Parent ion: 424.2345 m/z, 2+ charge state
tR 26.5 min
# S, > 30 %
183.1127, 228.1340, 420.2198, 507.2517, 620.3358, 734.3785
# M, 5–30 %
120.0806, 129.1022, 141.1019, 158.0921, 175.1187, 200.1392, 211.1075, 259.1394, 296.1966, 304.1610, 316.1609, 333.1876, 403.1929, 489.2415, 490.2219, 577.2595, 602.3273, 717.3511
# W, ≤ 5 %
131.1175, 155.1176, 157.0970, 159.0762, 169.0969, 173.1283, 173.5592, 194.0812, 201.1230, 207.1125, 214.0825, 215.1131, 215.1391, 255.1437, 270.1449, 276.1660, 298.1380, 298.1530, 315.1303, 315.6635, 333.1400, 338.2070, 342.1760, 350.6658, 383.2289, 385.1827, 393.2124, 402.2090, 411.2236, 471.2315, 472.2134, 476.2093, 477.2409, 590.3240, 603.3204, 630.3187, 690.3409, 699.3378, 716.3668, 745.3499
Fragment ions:
175.1187	y1 +R
276.1660	y2 +T
333.1876	y3 +G
420.2198	y4 +S
507.2517	y5 +S
620.3358	y6 +I
734.3785	y7 +N
228.1340	b2 +LN
158.0921	y1-NH3
259.1394	y2-NH3
316.1609	y3-NH3
402.2090	y4-H2O
403.1929	y4-NH3
489.2415	y5-H2O
490.2219	y5-NH3
602.3273	y6-H2O
716.3668	y7-H2O
717.3511	y7-NH3
211.1075	b2-NH3
411.2236	b4-NH3
200.1392	a2
159.0762	internal-GT
173.1283	internal-IS-CO
183.1127	internal-IS-H2O
201.1230	internal-IS
333.1400	internal-SSGT
Best match: LNISSGTR
Est. probability: 0.99
Other candidates: none in contention
Mods: none
Elemental formula: C34H62N12O13
Monoisotopic mass: 846.4559 Da
Explained intensity: 79%
Bonds covered: 7 of 7
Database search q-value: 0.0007
Precursor neutral mass: 846.454 Da

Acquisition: Protein cleavage by trypsin. Instrument of acquisition: Orbitrap Fusion.